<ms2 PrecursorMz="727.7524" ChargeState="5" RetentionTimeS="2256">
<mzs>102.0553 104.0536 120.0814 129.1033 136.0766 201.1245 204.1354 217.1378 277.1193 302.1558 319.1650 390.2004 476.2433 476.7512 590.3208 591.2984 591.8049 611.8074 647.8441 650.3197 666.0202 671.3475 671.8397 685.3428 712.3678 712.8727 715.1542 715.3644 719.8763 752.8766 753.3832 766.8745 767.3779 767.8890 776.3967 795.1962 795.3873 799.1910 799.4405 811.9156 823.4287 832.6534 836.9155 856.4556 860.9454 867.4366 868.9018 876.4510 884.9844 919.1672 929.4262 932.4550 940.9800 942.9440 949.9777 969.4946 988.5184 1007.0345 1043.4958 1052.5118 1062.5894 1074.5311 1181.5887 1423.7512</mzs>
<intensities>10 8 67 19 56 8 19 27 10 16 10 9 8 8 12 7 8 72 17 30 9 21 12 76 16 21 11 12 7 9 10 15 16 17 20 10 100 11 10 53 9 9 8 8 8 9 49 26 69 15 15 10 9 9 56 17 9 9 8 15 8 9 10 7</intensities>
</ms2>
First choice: MIIGRDHAGVGDFYGM(+15.99)FEAQEIFDRIPYADGK
Confidence in the match: very high, 99%
PTMs: oxidation on M16
Molecular formula: C163H240N42O49S2
Calculated monoisotopic mass: 3633.7021 Da
Intensity explained: 67%
Backbone bonds with an ion: 16 of 31
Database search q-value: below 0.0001
From protein: sulfate adenylyltransferase (sat, A0A4P6HMC6)
Residues whose order the peaks leave open: M1-H7, A8-G9, V10-D12, F17-E18, F23-I26, P27-Y28, G31-K32
Fragment matches: 102.06: immonium E | 104.05: immonium M | 120.08: immonium F | 129.10: y1-H2O | 136.08: immonium Y | 204.14: y2 | 217.14: a2 | 277.12: internal-FE | 319.17: y3 | 390.20: y4 | 476.24: b9++ | 591.30: y10++ | 591.80: y10++ M+1 | 611.81: b12++ | 647.84: y11++ | 650.32: y6 | 685.34: b13++ | 712.37: y12++ | 712.87: y12++ M+1 | 766.87: b14++ | 767.38: b14++ M+1 | 767.89: y13-NH3++ | 776.40: y13++ | 795.39: b15++ | 811.92: y14++ | 823.43: b7 | 867.44: y15-H2O++ | 868.90: b16++ | 940.98: y16-H2O++ | 949.98: y16++ | 1043.50: y18-NH3++ | 1181.59: y10

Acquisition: Experimental condition: material: cells; genotype: wild type; treatment: electron donor: ethanol; dose: 20 mM; medium: sulfate basal medium with cobalt and vitamin B12; time: mid-exponential phase. The digesting enzyme was trypsin. Fragmentation was carried out by HCD, with Orbitrap Exploris 480 as the instrument.